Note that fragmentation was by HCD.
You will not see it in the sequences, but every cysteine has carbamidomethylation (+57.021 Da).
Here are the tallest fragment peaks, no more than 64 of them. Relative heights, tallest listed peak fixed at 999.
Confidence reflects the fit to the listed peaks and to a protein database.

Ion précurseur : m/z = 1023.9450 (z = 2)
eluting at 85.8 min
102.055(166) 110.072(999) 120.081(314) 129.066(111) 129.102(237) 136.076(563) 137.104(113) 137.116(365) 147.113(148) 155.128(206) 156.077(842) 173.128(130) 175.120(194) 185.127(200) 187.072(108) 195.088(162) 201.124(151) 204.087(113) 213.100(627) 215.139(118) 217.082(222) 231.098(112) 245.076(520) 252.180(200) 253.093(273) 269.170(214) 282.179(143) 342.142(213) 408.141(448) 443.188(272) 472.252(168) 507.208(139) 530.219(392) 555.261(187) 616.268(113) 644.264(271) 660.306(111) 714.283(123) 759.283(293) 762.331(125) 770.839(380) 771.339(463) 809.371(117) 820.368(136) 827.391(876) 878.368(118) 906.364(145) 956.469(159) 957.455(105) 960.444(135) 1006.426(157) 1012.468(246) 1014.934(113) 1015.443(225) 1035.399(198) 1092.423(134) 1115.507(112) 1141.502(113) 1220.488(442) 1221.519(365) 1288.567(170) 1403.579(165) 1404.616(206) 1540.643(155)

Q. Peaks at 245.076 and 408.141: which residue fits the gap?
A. Observed difference: 163.065. Matching residue: tyrosine (Y). Residue mass: 163.063.

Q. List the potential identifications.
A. DEYVHDFEGQPSLSTEGH
Conf.: confident

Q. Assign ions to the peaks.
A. 102.055 [E immonium]; 110.072 [H immonium]; 120.081 [F immonium]; 136.076 [Y immonium]; 156.077 [y1]; 173.128 [internal SL-CO]; 187.072 [internal EG]; 195.088 [y2-H2O]; 201.124 [internal SL]; 213.100 [y2]; 217.082 [a2]; 231.098 [internal TE]; 245.076 [b2]; 253.093 [internal HD]; 342.142 [y3]; 408.141 [b3]; 443.188 [y4]; 507.208 [b4]; 530.219 [y5]; 616.268 [a5]; 644.264 [b5]; 759.283 [b6]; 762.331 [y14-NH3++]; 770.839 [y14++]; 771.339 [y14++ isotope]; 809.371 [y8-H2O]; 820.368 [y15++]; 827.391 [y8]; 878.368 [a7]; 906.364 [b7]; 1012.468 [y10]; 1014.934 [p-H2O++]; 1015.443 [p-NH3++]; 1035.399 [b8]; 1092.423 [b9]; 1141.502 [y11]; 1220.488 [b10]; 1288.567 [y12]; 1403.579 [y13]; 1540.643 [y14]